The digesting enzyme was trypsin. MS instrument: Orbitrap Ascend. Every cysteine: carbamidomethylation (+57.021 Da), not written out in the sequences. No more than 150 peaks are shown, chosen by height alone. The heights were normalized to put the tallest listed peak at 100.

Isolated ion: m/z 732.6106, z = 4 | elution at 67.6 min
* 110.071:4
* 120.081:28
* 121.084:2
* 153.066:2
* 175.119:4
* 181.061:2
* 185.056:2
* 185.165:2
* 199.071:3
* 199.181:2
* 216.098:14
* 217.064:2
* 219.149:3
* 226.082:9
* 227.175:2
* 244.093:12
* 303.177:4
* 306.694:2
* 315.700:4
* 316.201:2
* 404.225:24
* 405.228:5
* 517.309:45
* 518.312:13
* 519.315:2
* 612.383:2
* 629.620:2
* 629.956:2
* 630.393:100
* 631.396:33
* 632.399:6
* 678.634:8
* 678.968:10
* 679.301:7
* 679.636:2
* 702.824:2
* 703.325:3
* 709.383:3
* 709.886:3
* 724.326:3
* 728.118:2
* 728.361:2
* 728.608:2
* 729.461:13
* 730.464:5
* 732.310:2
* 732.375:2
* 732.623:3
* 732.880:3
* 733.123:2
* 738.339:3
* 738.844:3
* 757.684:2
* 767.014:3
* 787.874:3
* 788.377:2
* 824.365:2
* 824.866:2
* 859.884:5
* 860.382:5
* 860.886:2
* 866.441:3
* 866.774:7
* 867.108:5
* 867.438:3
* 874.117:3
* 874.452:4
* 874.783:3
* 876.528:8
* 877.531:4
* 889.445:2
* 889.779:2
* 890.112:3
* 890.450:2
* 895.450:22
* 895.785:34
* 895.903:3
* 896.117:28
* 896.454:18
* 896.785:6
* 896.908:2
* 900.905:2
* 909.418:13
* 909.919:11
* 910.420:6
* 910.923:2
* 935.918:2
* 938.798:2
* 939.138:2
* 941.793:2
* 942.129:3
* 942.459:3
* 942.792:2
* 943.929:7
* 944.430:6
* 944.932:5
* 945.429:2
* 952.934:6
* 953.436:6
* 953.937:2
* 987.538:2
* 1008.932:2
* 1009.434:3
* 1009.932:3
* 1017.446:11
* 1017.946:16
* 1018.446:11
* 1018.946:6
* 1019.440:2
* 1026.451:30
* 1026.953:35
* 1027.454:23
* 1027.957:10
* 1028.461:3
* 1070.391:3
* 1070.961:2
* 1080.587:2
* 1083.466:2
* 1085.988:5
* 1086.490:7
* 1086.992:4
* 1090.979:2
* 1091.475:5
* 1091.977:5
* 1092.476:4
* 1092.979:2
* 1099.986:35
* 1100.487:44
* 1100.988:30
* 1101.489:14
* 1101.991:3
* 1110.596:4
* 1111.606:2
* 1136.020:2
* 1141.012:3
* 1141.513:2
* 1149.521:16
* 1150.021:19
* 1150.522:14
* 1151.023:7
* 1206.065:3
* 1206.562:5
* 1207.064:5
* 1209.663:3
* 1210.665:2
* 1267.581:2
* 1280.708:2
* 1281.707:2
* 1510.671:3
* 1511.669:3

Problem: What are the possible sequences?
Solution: NESGEDHSVDVELVHAVSM[Oxidation]FVILTQR
Estimated confidence: near certain

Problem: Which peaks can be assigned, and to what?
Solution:
110.071 H immonium
120.081 F immonium
121.084 F immonium isotope
175.119 y1
199.181 internal-IL-CO
216.098 a2
226.082 b2-H2O
227.175 internal-IL
244.093 b2
303.177 y2
306.694 y5-H2O++
315.700 y5++
316.201 y5++ isotope
404.225 y3
405.228 y3 isotope
517.309 y4
518.312 y4 isotope
519.315 y4 2nd isotope
612.383 y5-H2O
630.393 y5
631.396 y5 isotope
632.399 y5 2nd isotope
709.383 y12++
709.886 y12++ isotope
729.461 y6
730.464 y6 isotope
824.365 b15++
824.866 b15++ isotope
859.884 b16++
860.382 b16++ isotope
860.886 b16++ 2nd isotope
866.441 y23+++
866.774 y23+++ isotope
867.108 y23+++ 2nd isotope
867.438 y23+++ 3rd isotope
876.528 y7
877.531 y7 isotope
895.450 y24+++
895.785 y24+++ isotope
896.117 y24+++ 2nd isotope
896.454 y24+++ 3rd isotope
900.905 b17-NH3++
909.418 b17++
909.919 b17++ isotope
910.420 b17++ 2nd isotope
910.923 b17++ 3rd isotope
943.929 b18-H2O++
944.430 b18-H2O++ isotope
944.932 b18-H2O++ 2nd isotope
945.429 b18-H2O++ 3rd isotope
952.934 b18++
953.436 b18++ isotope
953.937 b18++ 2nd isotope
1017.446 b19-H2O++
1017.946 b19-H2O++ isotope
1018.446 b19-H2O++ 2nd isotope
1018.946 b19-H2O++ 3rd isotope
1026.451 b19++
1026.953 b19++ isotope
1027.454 b19++ 2nd isotope
1027.957 b19++ 3rd isotope
1090.979 b20-H2O++
1091.475 b20-NH3++
1091.977 b20-NH3++ isotope
1092.476 b20-NH3++ 2nd isotope
1092.979 b20-NH3++ 3rd isotope
1099.986 b20++
1100.487 b20++ isotope
1100.988 b20++ 2nd isotope
1101.489 b20++ 3rd isotope
1110.596 y9
1111.606 y9 isotope
1141.012 b21-NH3++
1141.513 b21-NH3++ isotope
1149.521 b21++
1150.021 b21++ isotope
1150.522 b21++ 2nd isotope
1151.023 b21++ 3rd isotope
1206.065 b22++
1206.562 b22++ isotope
1207.064 b22++ 2nd isotope
1209.663 y10
1210.665 y10 isotope
1280.708 y11
1281.707 y11 isotope
1510.671 b14
1511.669 b14 isotope

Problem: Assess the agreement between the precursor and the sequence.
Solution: Error +0.1 ppm vs. calculated m/z 732.6105.

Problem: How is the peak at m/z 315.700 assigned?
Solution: At m/z 315.700: y5++, corresponding to the last 5 residues (ILTQR), charge 2+.

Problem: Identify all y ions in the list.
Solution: y1, y2, y3, y4, y5, y6, y7, y9, y10, y11, y12, y23 and y24.